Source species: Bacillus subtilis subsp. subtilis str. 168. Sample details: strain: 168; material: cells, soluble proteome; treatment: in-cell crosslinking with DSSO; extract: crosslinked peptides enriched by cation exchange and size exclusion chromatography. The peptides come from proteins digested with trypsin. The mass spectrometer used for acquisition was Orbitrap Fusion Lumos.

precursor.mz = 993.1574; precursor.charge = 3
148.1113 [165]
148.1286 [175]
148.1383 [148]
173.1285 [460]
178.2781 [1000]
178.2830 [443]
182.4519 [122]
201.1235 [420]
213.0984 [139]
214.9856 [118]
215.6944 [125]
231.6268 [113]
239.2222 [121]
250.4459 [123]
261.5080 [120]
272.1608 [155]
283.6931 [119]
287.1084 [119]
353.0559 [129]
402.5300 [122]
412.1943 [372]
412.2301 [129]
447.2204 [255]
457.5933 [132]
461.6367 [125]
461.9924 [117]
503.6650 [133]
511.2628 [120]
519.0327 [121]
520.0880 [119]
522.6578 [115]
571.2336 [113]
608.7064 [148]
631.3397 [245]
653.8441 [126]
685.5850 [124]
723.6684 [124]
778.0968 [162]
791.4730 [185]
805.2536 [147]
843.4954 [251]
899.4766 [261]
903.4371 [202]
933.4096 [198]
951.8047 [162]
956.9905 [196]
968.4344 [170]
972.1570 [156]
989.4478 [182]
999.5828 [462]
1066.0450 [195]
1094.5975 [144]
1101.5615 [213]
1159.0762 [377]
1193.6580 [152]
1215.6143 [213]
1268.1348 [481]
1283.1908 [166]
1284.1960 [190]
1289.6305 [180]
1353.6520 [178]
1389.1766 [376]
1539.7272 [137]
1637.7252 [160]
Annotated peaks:
- 447.2204: y5
- 631.3397: y7 +LA
- 843.4954: y9 +IV
- 999.5828: y11 +GV
- 899.4766: y18²⁺
- 956.9905: y19²⁺ +D
- 1066.0450: y21²⁺ +FA
- 1101.5615: y22²⁺ +A
- 1159.0762: y23²⁺ +D
- 1215.6143: y24²⁺ +I
- 1353.6520: y26²⁺ +EM(+15.99)
- 1389.1766: y27²⁺ +A
- 201.1235: b2 +TV
- 272.1608: b3 +A
- 1637.7252: b15
- 173.1285: a2
Interpretation: TVAEM(+15.99)IDAFADARDDQNVGVIVLAGAGDK
Certainty: strong, 90%
Mods: oxidation on M5; Theoretical neutral mass: 2976.4499 Da; Intensity explained: 34%; Backbone bonds with an ion: 13 of 28; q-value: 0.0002; Precursor neutral mass: 2976.450 Da